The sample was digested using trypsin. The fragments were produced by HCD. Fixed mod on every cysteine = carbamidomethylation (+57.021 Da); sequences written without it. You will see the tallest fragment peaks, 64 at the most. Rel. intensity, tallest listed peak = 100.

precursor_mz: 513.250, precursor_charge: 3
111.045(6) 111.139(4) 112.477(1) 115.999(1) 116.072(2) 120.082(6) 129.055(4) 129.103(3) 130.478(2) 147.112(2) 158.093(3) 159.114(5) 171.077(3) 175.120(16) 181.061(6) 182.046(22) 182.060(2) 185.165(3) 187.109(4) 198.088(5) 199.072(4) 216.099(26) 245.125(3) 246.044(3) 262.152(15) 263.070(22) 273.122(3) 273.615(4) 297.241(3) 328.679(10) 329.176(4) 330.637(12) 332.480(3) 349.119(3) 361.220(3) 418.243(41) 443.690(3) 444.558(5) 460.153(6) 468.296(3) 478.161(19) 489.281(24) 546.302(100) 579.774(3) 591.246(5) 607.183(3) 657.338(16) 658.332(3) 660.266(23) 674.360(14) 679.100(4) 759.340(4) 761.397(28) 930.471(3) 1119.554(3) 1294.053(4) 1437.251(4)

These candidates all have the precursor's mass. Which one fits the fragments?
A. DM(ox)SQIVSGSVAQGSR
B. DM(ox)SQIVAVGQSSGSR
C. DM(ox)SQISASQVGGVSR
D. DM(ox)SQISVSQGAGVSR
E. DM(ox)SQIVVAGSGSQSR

Chosen: D (DM(ox)SQISVSQGAGVSR). Matched b and y ion counts: 6 for A, 5 for B, 7 for C, 11 for D and 5 for E.

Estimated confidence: 99%
Fragment matches:
ion	m/z
y1-NH3	158.093
int(SV-CO)	159.114
y1	175.120
int(SV)	187.109
int(SQ-H2O)	198.088
b2-CH4SO	199.072
int(SQ)	216.099
y2-NH3	245.125
y2	262.152
b2	263.070
int(SQG)	273.122
y7-H2O(2+)	328.679
y3	361.220
y4	418.243
b4-H2O	460.153
b4	478.161
y5	489.281
y6	546.302
b5	591.246
y7-NH3	657.338
b6-H2O	660.266
y7	674.360
b7-H2O	759.340
y8	761.397
y10-NH3	930.471